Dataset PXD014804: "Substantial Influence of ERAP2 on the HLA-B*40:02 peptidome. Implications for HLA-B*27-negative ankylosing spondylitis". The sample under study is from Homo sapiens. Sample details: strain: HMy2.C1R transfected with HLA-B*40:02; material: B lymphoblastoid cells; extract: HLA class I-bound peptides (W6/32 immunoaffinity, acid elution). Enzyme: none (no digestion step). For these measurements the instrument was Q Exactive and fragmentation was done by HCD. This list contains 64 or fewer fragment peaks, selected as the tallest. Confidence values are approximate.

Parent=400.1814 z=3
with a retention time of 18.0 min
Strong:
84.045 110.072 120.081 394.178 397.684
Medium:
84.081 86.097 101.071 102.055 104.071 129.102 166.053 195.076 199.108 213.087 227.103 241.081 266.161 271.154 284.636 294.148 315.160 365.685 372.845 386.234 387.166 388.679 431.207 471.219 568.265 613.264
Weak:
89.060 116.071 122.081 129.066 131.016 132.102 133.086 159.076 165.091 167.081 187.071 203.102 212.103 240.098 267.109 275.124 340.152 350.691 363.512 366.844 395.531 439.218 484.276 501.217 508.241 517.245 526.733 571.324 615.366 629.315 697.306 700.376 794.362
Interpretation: QEFPEHHKM[+15.9949]
Match probability: 99%
Also possible: none
Formula: C52H75N15O16S; Calculated mass: 1197.5237 Da; Precursor mass error: -1.1 ppm; Matched intensity: 69%; Bonds covered: 7 of 8; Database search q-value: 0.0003; Taxon: Homo sapiens; Neutral mass: 1197.522 Da
Peak assignments: {"166.05": "y1", "294.15": "y2", "431.21": "y3", "568.27": "y4", "284.64": "y4(2+)", "697.31": "y5", "794.36": "y6", "397.68": "y6(2+)", "471.22": "y7(2+)", "517.25": "b8(2+)", "340.15": "y5-18(2+)", "365.69": "y6-64(2+)", "388.68": "y6-18(2+)", "439.22": "y7-64(2+)", "526.73": "y8-18(2+)", "240.10": "b2-18", "241.08": "b2-17", "387.17": "b3-18", "613.26": "b5-18", "508.24": "b8-18(2+)", "101.07": "a1", "394.18": "p-18(3+)", "199.11": "int(PE-28)", "227.10": "int(PE)", "266.16": "int(HK)", "267.11": "int(EH)", "275.12": "int(HH)", "501.22": "int(PEHH)", "629.32": "int(PEHHK)", "84.05": "immonium E-18", "84.08": "immonium K-17", "102.06": "immonium E", "110.07": "immonium H", "120.08": "immonium F"}